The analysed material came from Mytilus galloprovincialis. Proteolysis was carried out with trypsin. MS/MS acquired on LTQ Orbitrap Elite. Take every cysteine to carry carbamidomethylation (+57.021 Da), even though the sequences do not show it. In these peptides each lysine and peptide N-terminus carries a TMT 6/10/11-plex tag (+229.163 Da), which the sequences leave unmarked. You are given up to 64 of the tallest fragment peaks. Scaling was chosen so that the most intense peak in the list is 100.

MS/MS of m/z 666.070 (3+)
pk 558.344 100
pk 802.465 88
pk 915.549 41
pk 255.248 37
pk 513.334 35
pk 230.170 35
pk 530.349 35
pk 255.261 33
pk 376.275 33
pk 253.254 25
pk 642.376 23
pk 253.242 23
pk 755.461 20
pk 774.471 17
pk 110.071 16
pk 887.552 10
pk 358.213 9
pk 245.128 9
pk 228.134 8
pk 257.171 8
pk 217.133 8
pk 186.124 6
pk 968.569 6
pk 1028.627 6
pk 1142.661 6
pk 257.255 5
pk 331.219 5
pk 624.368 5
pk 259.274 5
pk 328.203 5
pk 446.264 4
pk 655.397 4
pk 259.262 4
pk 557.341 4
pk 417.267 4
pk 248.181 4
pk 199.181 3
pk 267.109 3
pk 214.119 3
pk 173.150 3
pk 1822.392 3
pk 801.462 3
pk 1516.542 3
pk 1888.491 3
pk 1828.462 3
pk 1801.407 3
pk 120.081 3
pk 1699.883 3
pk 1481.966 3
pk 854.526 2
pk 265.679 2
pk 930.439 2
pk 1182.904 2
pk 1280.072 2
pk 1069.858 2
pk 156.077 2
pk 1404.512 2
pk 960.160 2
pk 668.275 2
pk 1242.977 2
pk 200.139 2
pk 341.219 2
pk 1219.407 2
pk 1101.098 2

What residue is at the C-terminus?
K, lysine.

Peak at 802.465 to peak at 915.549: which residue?
gap=113.084; residue=leucine or isoleucine (L/I); residue mass=113.084

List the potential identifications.
TNIPFLLNVLEHK - confident, 99%

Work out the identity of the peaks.
376.275 (y1), 513.334 (y2), 257.171 (y2^2), 642.376 (y3), 755.461 (y4), 854.526 (y5), 968.569 (y6), 331.219 (b1), 558.344 (b3), 655.397 (b4), 802.465 (b5), 915.549 (b6), 1028.627 (b7), 624.368 (y3-H2O), 417.267 (a2), 530.349 (a3), 774.471 (a5), 887.552 (a6), 186.124 (internal NV-CO), 200.139 (internal NI-CO), 214.119 (internal NV), 217.133 (internal PF-CO), 228.134 (internal NI), 245.128 (internal PF), 267.109 (internal EH), 341.219 (internal LLN), 358.213 (internal IPF), 110.071 (imm. H), 120.081 (imm. F), 230.170 (tag ion)

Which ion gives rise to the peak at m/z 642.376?
Peak at m/z 642.376, assigned y3: the last 3 residues (EHK), charge 1+.

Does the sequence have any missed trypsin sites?
None.

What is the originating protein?
Pyruvate carboxylase (MGAL_10B041924, A0A8B6G4G5), residues 15 to 27.